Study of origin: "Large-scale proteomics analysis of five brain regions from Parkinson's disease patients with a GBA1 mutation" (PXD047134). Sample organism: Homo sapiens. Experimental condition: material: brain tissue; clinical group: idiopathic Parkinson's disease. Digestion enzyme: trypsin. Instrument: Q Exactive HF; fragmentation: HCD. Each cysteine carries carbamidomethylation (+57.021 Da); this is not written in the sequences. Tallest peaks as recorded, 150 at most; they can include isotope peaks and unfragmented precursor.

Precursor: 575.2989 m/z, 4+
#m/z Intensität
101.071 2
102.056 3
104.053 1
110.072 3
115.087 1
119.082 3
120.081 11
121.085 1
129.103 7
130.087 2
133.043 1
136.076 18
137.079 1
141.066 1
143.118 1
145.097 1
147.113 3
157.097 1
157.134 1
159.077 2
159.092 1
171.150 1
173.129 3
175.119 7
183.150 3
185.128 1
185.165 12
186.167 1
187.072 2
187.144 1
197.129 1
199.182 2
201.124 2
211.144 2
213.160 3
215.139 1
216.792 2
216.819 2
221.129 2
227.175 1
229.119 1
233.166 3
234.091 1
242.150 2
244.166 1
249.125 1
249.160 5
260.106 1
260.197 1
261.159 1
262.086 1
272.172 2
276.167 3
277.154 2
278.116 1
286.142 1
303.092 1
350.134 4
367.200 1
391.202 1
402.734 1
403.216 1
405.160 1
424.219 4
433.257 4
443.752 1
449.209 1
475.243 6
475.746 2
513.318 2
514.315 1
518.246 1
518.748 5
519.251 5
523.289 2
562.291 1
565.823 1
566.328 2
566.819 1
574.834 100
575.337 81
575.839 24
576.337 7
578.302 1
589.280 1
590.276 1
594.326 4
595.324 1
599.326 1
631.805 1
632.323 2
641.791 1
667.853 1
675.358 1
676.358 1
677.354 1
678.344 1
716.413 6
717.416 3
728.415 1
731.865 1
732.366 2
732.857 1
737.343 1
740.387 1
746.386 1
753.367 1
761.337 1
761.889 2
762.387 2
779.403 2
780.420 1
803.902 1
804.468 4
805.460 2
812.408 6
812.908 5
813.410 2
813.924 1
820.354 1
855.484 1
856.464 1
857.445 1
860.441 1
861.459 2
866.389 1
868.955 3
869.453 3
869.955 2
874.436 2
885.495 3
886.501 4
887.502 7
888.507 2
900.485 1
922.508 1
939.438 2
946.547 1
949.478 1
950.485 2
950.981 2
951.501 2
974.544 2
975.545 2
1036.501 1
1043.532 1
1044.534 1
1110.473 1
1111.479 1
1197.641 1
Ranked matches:
1) IVGEYLTGMHHQQPIAVGGYK [99%]
Modifications: none; Theoretical neutral mass: 2297.1627 Da; Mass error: +1.7 ppm; Matched intensity: 22%; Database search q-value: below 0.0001; Protein: [Pyruvate dehydrogenase [acetyl-transferring]]-phosphatase 1, mitochondrial (PDP1, Q9P0J1); Protein's organism: Homo sapiens
Fragment annotation: 136.076 = immonium Y, 185.165 = a2, 129.103 = y1-H2O, 812.408 = y15 2+, 812.908 = y15 2+ isotope, 804.468 = y8, 350.134 = int GEY, 594.326 = y6, 424.219 = y4, 147.113 = y1, 213.160 = b2, 869.453 = y16 2+ isotope, 868.955 = y16 2+, 110.072 = immonium H, 102.056 = immonium E, 950.485 = y17 2+, 813.410 = y15 2+ 2nd isotope, 761.889 = y14 2+, 762.387 = y14 2+ isotope, 950.981 = y17 2+ isotope, 523.289 = y5, 130.087 = y1-NH3, 101.071 = immonium Q, 869.955 = y16 2+ 2nd isotope, 1197.641 = y11, 595.324 = y6 isotope, 667.853 = y12 2+, 104.053 = immonium M, 286.142 = int VGE, 137.079 = immonium Y isotope, 278.116 = int GGY, 803.902 = y15-NH3 2+, 860.441 = y16-NH3 2+, 402.734 = y8 2+, 599.326 = y11 2+, 753.367 = y14-NH3 2+, 367.200 = y3, 186.167 = a2 isotope, 562.291 = b5